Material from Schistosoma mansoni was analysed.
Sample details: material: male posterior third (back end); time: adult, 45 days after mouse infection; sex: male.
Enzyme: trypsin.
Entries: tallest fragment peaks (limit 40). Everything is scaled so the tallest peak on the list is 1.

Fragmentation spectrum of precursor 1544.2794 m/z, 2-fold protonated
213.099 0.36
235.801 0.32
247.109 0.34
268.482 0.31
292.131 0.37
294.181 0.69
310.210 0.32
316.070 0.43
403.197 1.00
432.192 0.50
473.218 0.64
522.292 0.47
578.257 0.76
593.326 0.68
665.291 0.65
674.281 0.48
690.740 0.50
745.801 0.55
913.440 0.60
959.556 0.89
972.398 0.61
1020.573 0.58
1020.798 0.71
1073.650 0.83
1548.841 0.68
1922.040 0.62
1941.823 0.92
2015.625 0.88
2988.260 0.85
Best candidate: QYGVFSSAYYPYLGQAGYLGPIVAVEFK
Match probability: 90%
Other contenders: none found
Mods: none; Molecular formula: C150H211N31O40; Monoisotopic mass: 3086.5430 Da; Bond coverage: 7 of 27; Protein: Sodium/potassium ATPase1 beta subunit (C4PY08); Location: 234-261; Organism: Schistosoma mansoni; Neutral mass: 3086.544 Da; Order taken from the database: Q1-Y2, G3-Y10, P11-L13, G14-L19, G20-V23, V25-E26, F27-K28
Fragment ions:
b2	292.131
y2	294.181
internal-PIV	310.210
y4	522.292
b5-NH3	578.257
y5	593.326
b6-NH3	665.291
y9	959.556
y15	1548.841
y18	1922.040